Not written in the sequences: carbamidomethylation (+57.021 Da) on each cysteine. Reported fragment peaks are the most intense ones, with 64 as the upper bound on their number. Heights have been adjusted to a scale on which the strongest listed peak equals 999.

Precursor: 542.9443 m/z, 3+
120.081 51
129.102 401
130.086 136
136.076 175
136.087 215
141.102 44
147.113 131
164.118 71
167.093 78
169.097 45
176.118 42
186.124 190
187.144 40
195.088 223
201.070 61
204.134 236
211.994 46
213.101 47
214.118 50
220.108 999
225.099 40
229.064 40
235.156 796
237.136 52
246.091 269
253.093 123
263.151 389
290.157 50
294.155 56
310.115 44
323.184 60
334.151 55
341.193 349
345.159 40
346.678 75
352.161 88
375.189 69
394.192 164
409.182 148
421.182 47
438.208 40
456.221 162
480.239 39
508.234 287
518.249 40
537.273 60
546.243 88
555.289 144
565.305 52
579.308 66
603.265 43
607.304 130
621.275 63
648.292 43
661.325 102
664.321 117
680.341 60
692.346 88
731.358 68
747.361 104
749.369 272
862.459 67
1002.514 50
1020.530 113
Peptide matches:
  [Delta:H(2)C(2)]-VHMNVGTIGHVDHGK (probable, 90%)
Mods: an acetaldehyde adduct on the N-terminus; Mass error: +0.9 ppm; Intensity explained: 70%; Backbone bonds with an ion: 13 of 14; Protein's organism: Treponema denticola; Neutral mass: 1625.811 Da; Residues whose order the peaks leave open: V1-H2
Fragment matches: a2 at 235.156 | y1-18 at 129.102 | b2 at 263.151 | y3 at 341.193 | b4 at 508.234 | y7 at 749.369 | int. MN at 246.091 | y2 at 204.134 | int. GH at 195.088 | y2-18 at 186.124 | b3 at 394.192 | y4 at 456.221 | int. GHVD at 409.182 | y5 at 555.289 | y1-17 at 130.086 | y1 at 147.113 | b5 at 607.304 | int. DH at 253.093 | b6 at 664.321 | y10 at 1020.530 | b7-18 at 747.361 | y6 at 692.346 | int. HVD at 352.161 | int. GH-28 at 167.093 | y6(2+) at 346.678 | y7(2+) at 375.189 | y7-18 at 731.358 | y8 at 862.459 | a5 at 579.308 | p-17(3+) at 537.273 | y3-18 at 323.184 | int. GHV at 294.155 | int. HV at 237.136 | int. NV at 214.118 | y10-18 at 1002.514 | int. DHG at 310.115 | y4-18 at 438.208 | int. DH-28 at 225.099 | int. MNV at 345.159 | a4 at 480.239

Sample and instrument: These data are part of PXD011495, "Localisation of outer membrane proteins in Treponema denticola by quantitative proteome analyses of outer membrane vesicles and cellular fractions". Biological source: Treponema denticola ATCC 35405. Conditions of this sample: strain: ATCC 35405. The digest was prepared with trypsin. Instrument: Q Exactive (fragmentation by HCD).